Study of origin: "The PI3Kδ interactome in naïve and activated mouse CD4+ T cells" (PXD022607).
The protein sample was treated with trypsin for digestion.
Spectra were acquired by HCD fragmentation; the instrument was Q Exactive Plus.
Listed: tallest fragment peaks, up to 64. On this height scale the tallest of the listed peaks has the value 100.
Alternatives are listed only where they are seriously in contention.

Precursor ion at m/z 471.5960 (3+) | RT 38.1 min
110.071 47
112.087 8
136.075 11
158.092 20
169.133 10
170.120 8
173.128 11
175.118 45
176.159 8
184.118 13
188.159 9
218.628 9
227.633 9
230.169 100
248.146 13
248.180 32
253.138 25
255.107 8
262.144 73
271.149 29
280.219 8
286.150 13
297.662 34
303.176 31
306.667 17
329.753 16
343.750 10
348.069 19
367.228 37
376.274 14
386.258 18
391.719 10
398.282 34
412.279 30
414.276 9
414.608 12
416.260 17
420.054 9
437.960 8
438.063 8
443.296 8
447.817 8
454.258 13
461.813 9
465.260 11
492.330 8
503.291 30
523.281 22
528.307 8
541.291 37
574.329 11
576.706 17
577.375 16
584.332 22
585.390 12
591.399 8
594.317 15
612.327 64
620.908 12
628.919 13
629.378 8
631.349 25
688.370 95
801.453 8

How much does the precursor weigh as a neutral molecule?
1411.766 Da; that is (m/z − 1.00728) times 3.

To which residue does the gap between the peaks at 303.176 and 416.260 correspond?
The interval measures 113.084 and matches leucine or isoleucine (L/I), residue mass 113.084.

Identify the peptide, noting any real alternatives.
(tmt)-HSSALGGASLGAR
Assignment confidence: secure
Runners-up: n/a

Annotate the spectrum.
whole tag (230.169) | y8 (688.370) | b3-18^2 (262.144) | b4 (612.327) | Imm-H (110.071) | y1 (175.118) | b3 (541.291) | b1 (367.228) | b4-18^2 (297.662) | y3 (303.176) | y5 (503.291) | b3^2 (271.149) | y7 (631.349) | a4 (584.332) | b3-18 (523.281) | y1-17 (158.092) | b4^2 (306.667) | y4 (416.260) | b4-18 (594.317) | b1^2 (184.118) | y3-17 (286.150) | b2 (454.258) | y6 (574.329) | b6^2 (391.719) | b2-18^2 (218.628) | b2^2 (227.633) | Imm-R-17 (112.087) | y9 (801.453)

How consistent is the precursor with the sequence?
Calculation gives m/z 471.5984, hence an error of -5.2 ppm.

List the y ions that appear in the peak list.
y1, y3, y4, y5, y6, y7, y8 and y9.

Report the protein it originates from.
N-acetyl-D-glucosamine kinase (Nagk, Q9QZ08), residues 309 to 321.

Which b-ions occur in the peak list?
b1, b2, b3, b4 and b6.